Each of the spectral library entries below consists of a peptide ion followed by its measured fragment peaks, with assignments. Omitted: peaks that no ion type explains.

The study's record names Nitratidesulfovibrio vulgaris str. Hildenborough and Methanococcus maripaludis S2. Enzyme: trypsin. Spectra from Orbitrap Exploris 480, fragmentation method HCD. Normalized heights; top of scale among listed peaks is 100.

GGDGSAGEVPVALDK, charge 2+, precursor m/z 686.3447
102.055|5 <Imm-E>
115.051|9 <b2>
129.103|29 <y1-H2O>
130.087|10 <y1-NH3>
147.113|26 <y1>
185.129|8 <AL internal>
230.078|20 <b3>
262.141|16 <y2>
268.167|7 <PVA internal>
287.100|11 <b4>
356.120|11 <b5-H2O>
374.130|11 <b5>
375.225|26 <y3>
381.252|5 <PVAL internal>
427.160|19 <b6-H2O>
445.169|6 <b6>
446.263|26 <y4>
496.280|13 <PVALD internal>
613.223|7 <b8-H2O>
631.236|5 <b8>
642.385|100 <y6>
712.290|7 <b9-H2O>
741.456|29 <y7>
870.495|15 <y8>
927.519|93 <y9>
998.556|50 <y10>
1085.588|14 <y11>
1142.607|6 <y12>
How sure: firm, 99%

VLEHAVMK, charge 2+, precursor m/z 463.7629
104.053|20 <Imm-M>
110.072|24 <Imm-H>
129.103|30 <y1-H2O>
130.087|18 <y1-NH3>
147.113|34 <y1>
185.166|72 <a2>
209.104|5 <HA internal>
213.160|24 <b2>
267.111|7 <EH internal>
278.154|14 <y2>
293.164|13 <y5++>
308.174|7 <HAV internal>
320.138|4 <EHA-H2O internal>
338.147|16 <EHA internal>
348.680|12 <y6-H2O++>
357.685|9 <y6++>
377.224|9 <y3>
414.228|45 <y7++>
437.217|17 <EHAV internal>
439.217|4 <HAVM internal>
448.261|22 <y4>
451.229|6 <LEHA internal>
479.262|5 <b4>
522.304|5 <a5>
550.302|31 <b5>
585.321|39 <y5>
649.369|19 <b6>
696.354|16 <y6-H2O>
714.363|100 <y6>
780.409|7 <b7>
827.448|38 <y7>
How sure: firm, 99%

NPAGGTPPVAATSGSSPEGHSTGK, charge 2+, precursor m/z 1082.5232
184.107|2 <a2>
212.104|14 <b2>
265.131|5 <b3-H2O>
266.114|4 <b3-NH3>
283.141|8 <b3>
294.182|3 <PPV internal>
323.135|3 <b4-NH3>
340.162|4 <b4>
365.222|3 <PPVA internal>
380.157|5 <b5-NH3>
384.189|3 <PAGGT internal>
392.215|7 <y4>
397.185|7 <b5>
436.255|3 <PPVAA internal>
470.238|8 <a6>
480.222|12 <b6-H2O>
481.206|11 <b6-NH3>
498.233|47 <b6>
529.274|2 <y5>
577.275|3 <b7-H2O>
586.297|6 <y6>
595.285|3 <b7>
773.394|2 <b9-H2O>
785.379|2 <y17++>
791.407|5 <b9>
812.393|13 <y8>
824.904|8 <y18-H2O++>
833.909|100 <y18++>
862.443|3 <b10>
884.434|5 <y19++>
899.424|6 <y9>
912.943|2 <y20++>
933.480|3 <b11>
941.456|8 <y21++>
976.974|4 <y22++>
986.463|2 <y10>
1025.501|13 <y23++>
1043.482|7 <y11>
1073.524|24 <p-H2O++>
1074.011|24 <p-NH3++>
1130.512|8 <y12>
1231.559|11 <y13>
1302.597|13 <y14>
1373.631|15 <y15>
1569.759|9 <y17>
1648.799|4 <y18-H2O>
1666.816|50 <y18>
1824.877|3 <y20>
1881.904|5 <y21>
How sure: firm, 99%

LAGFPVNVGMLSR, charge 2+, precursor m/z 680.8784
104.053|4 <Imm-M>
120.081|18 <Imm-F>
157.134|9 <a2>
169.134|7 <PV-CO internal>
173.129|5 <LS-CO internal>
175.119|6 <y1>
185.129|17 <b2>
197.129|6 <PV internal>
201.124|4 <LS internal>
217.136|2 <FP-CO internal>
242.151|25 <b3>
245.130|3 <FP internal>
311.173|4 <PVN internal>
361.225|22 <a4>
389.218|2 <b4>
410.240|2 <PVNV internal>
486.771|21 <y9++>
560.305|4 <y10++>
563.299|14 <y5>
662.368|6 <y6>
776.411|21 <y7>
875.478|11 <y8>
955.502|4 <y9-NH3>
972.534|100 <y9>
1176.625|11 <y11>
1247.650|3 <y12>
How sure: firm, 99%

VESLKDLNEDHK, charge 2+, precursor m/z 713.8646
110.072|28 <Imm-H>
129.102|55 <y1-H2O>
130.087|5 <y1-NH3>
147.113|15 <y1>
201.124|32 <a2>
229.119|42 <b2>
242.186|7 <LK internal>
266.162|22 <y2-H2O>
284.172|74 <y2>
298.141|23 <b3-H2O>
316.151|44 <b3>
399.200|13 <y3>
401.238|9 <a4>
411.225|15 <b4-H2O>
429.235|7 <b4>
490.744|7 <y8-H2O++>
499.748|16 <y8++>
528.242|5 <y4>
547.287|5 <y9-H2O++>
556.290|14 <y9++>
557.330|6 <b5>
590.802|24 <y10-H2O++>
599.808|81 <y10++>
624.273|5 <y5-H2O>
640.812|23 <b11++>
642.286|16 <y5>
654.353|5 <b6-H2O>
655.817|8 <y11-NH3++>
664.329|33 <y11++>
672.357|21 <b6>
704.859|100 <p-H2O++>
737.360|6 <y6-H2O>
755.372|25 <y6>
785.442|12 <b7>
852.389|21 <y7-H2O>
870.397|80 <y7>
899.484|5 <b8>
980.483|12 <y8-H2O>
998.492|56 <y8>
1028.533|8 <b9>
1111.578|13 <y9>
1143.555|66 <b10>
1180.605|8 <y10-H2O>
1181.575|5 <y10-NH3>
1198.610|38 <y10>
1280.608|9 <b11>
How sure: firm, 99%